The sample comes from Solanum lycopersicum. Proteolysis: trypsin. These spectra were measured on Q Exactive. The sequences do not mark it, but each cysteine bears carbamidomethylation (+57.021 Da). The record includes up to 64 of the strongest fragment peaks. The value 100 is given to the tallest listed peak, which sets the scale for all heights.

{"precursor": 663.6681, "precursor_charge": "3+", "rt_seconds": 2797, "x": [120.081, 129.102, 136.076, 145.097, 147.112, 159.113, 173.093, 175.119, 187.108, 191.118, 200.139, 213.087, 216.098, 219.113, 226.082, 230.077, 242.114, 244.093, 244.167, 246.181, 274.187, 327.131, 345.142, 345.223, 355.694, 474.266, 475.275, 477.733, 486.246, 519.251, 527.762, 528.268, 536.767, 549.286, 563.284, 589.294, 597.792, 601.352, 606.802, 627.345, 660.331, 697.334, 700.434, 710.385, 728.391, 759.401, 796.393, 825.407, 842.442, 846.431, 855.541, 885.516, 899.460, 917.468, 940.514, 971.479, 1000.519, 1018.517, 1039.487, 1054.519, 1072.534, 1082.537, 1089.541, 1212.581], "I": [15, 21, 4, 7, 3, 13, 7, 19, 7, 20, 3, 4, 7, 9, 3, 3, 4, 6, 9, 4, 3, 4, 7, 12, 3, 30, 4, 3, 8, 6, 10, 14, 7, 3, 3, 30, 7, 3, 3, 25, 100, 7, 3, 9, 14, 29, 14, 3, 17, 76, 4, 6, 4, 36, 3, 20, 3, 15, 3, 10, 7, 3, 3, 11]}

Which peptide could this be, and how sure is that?
KAAQEVTNETASVADEAVR
Probability: 0.99

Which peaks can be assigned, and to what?
y1 (175.119), y2 (274.187), y3 (345.223), y4 (474.266), y5 (589.294), y6 (660.331), y7 (759.401), y8 (846.431), y9 (917.468), y10 (1018.517), b2 (200.139), b6 (627.345), b7 (728.391), b8 (842.442), b9 (971.479), b9^2+ (486.246), b10 (1072.534), b10^2+ (536.767), y9-H2O (899.460), b4-H2O^2+ (191.118), b7-H2O (710.385), b7-H2O^2+ (355.694), b8-NH3 (825.407), b9-NH3^2+ (477.733), b10-H2O (1054.519), b10-H2O^2+ (527.762), b11-H2O^2+ (563.284), b12-H2O (1212.581), b12-H2O^2+ (606.802), internal TA-CO (145.097), internal SV-CO (159.113), internal TA (173.093), internal SV (187.108), internal TN (216.098), internal NE-H2O (226.082), internal NE (244.093), internal TNE-H2O (327.131), internal TNE (345.142)